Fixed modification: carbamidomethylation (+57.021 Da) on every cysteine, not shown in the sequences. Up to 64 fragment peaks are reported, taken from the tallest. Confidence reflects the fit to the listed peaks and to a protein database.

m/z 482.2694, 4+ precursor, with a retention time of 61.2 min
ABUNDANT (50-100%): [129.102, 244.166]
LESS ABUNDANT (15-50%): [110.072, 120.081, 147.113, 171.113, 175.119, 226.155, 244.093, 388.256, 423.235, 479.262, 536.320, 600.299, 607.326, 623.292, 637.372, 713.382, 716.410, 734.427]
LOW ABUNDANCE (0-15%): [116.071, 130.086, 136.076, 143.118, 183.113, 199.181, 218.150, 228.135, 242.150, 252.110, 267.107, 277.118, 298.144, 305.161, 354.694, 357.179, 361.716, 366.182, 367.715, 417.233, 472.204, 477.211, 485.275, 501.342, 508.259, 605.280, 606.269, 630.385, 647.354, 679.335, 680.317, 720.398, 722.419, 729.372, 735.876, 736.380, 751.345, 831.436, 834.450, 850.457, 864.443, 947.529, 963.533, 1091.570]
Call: LNNHGSLGAVLQHEVIPK (90%)
Modified residues: none
Molecular formula: C85H140N26O25
Calculated mass: 1925.0483 Da
Error: +0.1 ppm
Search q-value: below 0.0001
Source protein: Uncharacterized protein (A0A3Q7FJ73)
Position in protein: 264-281
Protein's organism: Solanum lycopersicum
Observed mass: 1925.048 Da
Order taken from the database: L1-N2, N3-S6, G8-A9, V10-Q12, H13-E14, V15-I16
Ions assigned:
ion	m/z
y1 +K	147.113
y2 +P	244.166
y6	722.419
y6++	361.716
b2 +LN	228.135
b6	623.292
b7 +L	736.380
b9 +GA	864.443
b14++	735.876
y1-H2O	129.102
y1-NH3	130.086
y2-H2O	226.155
y7-NH3++	417.233
b6-H2O	605.280
b6-NH3	606.269
precursor++	963.533
int. LGA	242.150
int. HEVI	479.262
imm(H)	110.072

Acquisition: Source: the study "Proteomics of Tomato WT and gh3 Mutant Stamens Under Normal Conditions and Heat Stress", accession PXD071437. Organism(s): Solanum lycopersicum. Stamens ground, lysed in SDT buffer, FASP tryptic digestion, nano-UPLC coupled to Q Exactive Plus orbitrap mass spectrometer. The sample: strain: Micro-Tom; material: stamens from 10 mm floral buds. Enzymatic digestion was performed using trypsin.